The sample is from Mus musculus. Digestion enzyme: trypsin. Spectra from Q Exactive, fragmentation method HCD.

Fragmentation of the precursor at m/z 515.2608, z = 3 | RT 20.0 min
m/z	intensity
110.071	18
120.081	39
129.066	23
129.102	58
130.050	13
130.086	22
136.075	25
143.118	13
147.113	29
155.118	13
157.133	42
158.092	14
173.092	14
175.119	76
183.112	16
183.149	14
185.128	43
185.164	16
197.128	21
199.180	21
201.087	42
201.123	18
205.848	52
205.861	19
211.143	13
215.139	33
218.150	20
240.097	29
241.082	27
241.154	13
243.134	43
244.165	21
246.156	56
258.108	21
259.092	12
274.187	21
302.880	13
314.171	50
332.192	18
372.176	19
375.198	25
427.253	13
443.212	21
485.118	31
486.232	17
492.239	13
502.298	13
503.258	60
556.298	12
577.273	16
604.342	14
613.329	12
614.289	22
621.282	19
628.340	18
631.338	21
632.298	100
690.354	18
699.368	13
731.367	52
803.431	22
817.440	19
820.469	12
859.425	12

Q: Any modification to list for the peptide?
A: Yes, the peptide bears deamidation on Q3.

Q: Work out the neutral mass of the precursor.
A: From (m/z − 1.00728) × 3 we get 1542.761 Da.

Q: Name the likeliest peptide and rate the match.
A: IAQ(deam)LEEQVEQEAR
Assignment confidence: 0.99

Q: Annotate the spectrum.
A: 157.133 is a2; 158.092 is y1-NH3; 175.119 is y1; 185.128 is b2; 246.156 is y2; 314.171 is b3; 372.176 is internal Q(deam)LE; 375.198 is y3; 427.253 is b4; 443.212 is internal AQ(deam)LE; 486.232 is y4-NH3; 503.258 is y4; 556.298 is b5; 614.289 is y5-H2O; 632.298 is y5; 731.367 is y6; 859.425 is y7

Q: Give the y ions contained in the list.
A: y1, y2, y3, y4, y5, y6 and y7.

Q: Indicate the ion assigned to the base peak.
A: m/z 632.298 is assigned as y5, that is, the last 5 residues (EQEAR), charge 1+.

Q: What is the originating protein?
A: Myosin-11 (Myh11, O08638), residues 1823 to 1835.